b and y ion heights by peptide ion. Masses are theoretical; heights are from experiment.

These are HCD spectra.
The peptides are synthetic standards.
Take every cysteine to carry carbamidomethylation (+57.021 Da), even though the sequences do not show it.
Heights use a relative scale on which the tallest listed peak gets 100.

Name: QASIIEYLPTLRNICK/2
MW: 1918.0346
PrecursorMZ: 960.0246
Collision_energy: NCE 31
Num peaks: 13
147.113 4 y1
200.103 14 b2
287.135 10 b3
307.143 48 y2
400.219 13 b4
642.346 3 b6
703.877 3 y11++
805.409 4 b7
1001.556 100 y8
1114.640 29 y9
1277.703 26 y10
1406.746 28 y11
1519.830 18 y12

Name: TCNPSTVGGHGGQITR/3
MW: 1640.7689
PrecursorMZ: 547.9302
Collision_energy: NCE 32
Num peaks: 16
175.119 9 y1
262.086 48 b2
276.167 4 y2
376.129 7 b3
384.709 7 y7++
441.731 14 y9++
491.265 8 y10++
541.789 14 y11++
585.305 20 y12++
631.352 19 y6
633.831 100 y13++
690.853 45 y14++
768.411 7 y7
825.433 7 y8
882.454 29 y9
1082.570 7 y11

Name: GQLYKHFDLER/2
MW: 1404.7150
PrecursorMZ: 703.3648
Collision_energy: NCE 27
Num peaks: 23
175.119 20 y1
186.087 52 b2
299.171 57 b3
304.162 4 y2
408.704 7 y6++
417.246 32 y3
462.235 13 b4
472.751 9 y7++
532.273 12 y4
554.283 28 y8++
590.330 2 b5
610.825 37 y9++
674.854 4 y10++
679.341 31 y5
727.389 4 b6
816.400 100 y6
874.457 4 b7
944.495 46 y7
989.484 19 b8
1102.568 2 b9
1107.558 33 y8
1220.642 16 y9
1231.611 9 b10

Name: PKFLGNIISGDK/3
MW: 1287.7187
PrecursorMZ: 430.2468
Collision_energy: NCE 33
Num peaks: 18
147.113 18 y1
203.600 1 y4++
226.155 8 b2
260.142 1 y5++
262.140 14 y2
316.684 1 y6++
319.161 18 y3
329.190 3 b6++
373.223 5 b3
385.732 1 b7++
406.193 100 y4
486.307 3 b4
519.277 51 y5
543.329 7 b5
632.361 7 y6
657.372 24 b6
770.456 17 b7
803.426 2 y8

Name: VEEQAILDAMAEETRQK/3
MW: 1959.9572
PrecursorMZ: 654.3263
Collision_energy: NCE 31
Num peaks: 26
147.113 8 y1
229.118 100 b2
358.161 13 b3
431.225 4 y7++
486.219 4 b4
496.745 3 y8++
532.264 16 y9++
557.257 10 b5
589.777 32 y10++
646.319 99 y11++
661.363 17 y5
670.341 3 b6
702.861 62 y12++
738.380 80 y13++
783.425 4 b7
790.405 25 y6
802.409 40 y14++
861.442 44 y7
866.930 94 y15++
931.452 34 y16++
969.489 4 b9
992.483 21 y8
1063.520 28 y9
1178.547 32 y10
1291.631 31 y11
1404.715 7 y12

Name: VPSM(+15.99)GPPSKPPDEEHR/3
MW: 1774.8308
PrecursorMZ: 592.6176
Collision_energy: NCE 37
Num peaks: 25
175.119 17 y1
197.128 5 b2
284.160 4 b3
312.178 25 y2
391.675 26 y6++
431.196 6 b4
440.201 91 y7++
441.220 5 y3
488.217 8 b5
504.249 4 y8++
570.263 25 y4
585.270 4 b6
596.291 4 y10++
644.818 25 y11++
673.328 13 y12++
685.290 16 y5
746.846 7 y13++
769.355 5 b8
782.343 80 y6
790.362 11 y14++
838.888 6 y15++
879.396 100 y7
897.450 4 b9
1094.522 6 y9
1191.575 9 y10

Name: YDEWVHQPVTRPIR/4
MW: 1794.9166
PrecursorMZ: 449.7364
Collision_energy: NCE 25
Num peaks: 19
175.119 1 y1
271.182 1 y4++
279.098 11 b2
368.553 10 y9+++
371.240 1 y6++
385.256 1 y3
401.575 9 y10+++
408.140 2 b3
415.677 1 b6++
419.767 20 y7++
463.602 17 y11+++
479.706 2 b7++
483.796 16 y8++
506.616 26 y12+++
544.958 100 y13+++
552.325 37 y9++
594.219 1 b4
601.859 20 y10++
694.899 7 y11++

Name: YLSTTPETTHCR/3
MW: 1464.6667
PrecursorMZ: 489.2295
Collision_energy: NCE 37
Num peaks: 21
175.119 11 y1
236.608 4 y3++
277.155 11 b2
287.132 3 y4++
335.150 15 y2
337.656 5 y5++
364.187 1 b3
402.177 6 y6++
450.703 78 y7++
472.209 21 y3
501.227 9 y8++
566.269 3 b10++
573.256 24 y4
595.267 1 y10++
674.304 63 y5
792.377 3 b7
803.346 36 y6
900.399 100 y7
1001.447 10 y8
1102.495 1 y9
1189.527 1 y10

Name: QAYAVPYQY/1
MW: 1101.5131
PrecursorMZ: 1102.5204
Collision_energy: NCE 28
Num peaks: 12
200.103 6 b2
310.140 28 y2
363.166 11 b3
434.203 32 b4
473.203 6 y3
533.272 14 b5
570.256 100 y4
630.325 1 b6
669.324 9 y5
793.388 1 b7
903.425 1 y7
921.446 2 b8

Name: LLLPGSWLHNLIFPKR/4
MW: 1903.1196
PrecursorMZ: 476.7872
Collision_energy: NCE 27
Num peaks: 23
175.119 3 y1
200.637 1 y3++
227.175 38 b2
274.171 2 y4++
330.713 1 y5++
340.259 4 b3
400.267 7 y3
444.277 2 y7++
489.945 4 y12+++
512.806 6 y8++
522.296 100 y13+++
547.335 12 y4
559.991 33 y14+++
566.319 1 b10++
569.348 2 y9++
660.419 9 y5
662.388 1 y10++
705.904 5 y11++
734.415 16 y12++
773.503 2 y6
782.941 17 y13++
887.546 3 y7
1024.605 1 y8

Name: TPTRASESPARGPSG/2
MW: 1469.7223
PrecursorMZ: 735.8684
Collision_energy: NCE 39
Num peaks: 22
163.071 6 y2
199.108 26 b2
260.124 49 y3
300.155 6 b3
317.146 29 y4
473.247 11 y5
577.799 51 b11++
586.294 9 y12++
606.310 6 b12++
614.326 5 b6
636.818 8 y13++
641.337 47 y7
685.345 34 y14++
698.352 18 b14++
728.369 83 y8
743.368 32 b7
830.400 33 b8
857.411 25 y9
927.453 5 b9
944.443 64 y10
998.490 21 b10
1015.480 100 y11

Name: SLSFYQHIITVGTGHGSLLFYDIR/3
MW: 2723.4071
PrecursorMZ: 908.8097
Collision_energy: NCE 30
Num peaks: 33
175.119 11 y1
201.123 18 b2
288.155 13 b3
288.203 100 y2
435.224 3 b4
566.293 8 y4
598.287 4 b5
610.825 14 y10++
713.362 13 y5
718.370 11 y13++
818.428 11 y15++
821.423 4 b15++
826.446 14 y6
863.405 15 b7
874.970 15 y16++
893.450 4 b17++
931.512 10 y17++
939.530 9 y7
976.489 15 b8
1000.042 21 y18++
1006.534 10 b19++
1026.562 12 y8
1064.071 7 y19++
1083.583 32 y9
1089.573 12 b9
1145.603 7 y20++
1190.620 3 b10
1219.113 9 b22++
1220.642 4 y10
1262.653 5 y22++
1277.664 5 y11
1435.733 11 y13
1635.849 3 y15

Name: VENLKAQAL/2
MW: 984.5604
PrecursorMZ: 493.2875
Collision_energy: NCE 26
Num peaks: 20
132.102 24 y1
203.139 24 y2
229.118 72 b2
328.192 2 b6++
331.198 1 y3
343.161 20 b3
379.232 1 y7++
392.222 6 b7++
402.235 3 y4
427.740 8 b8++
443.753 3 y8++
456.245 9 b4
530.330 25 y5
584.340 2 b5
643.414 16 y6
655.377 6 b6
757.457 100 y7
783.436 21 b7
854.473 22 b8
886.499 26 y8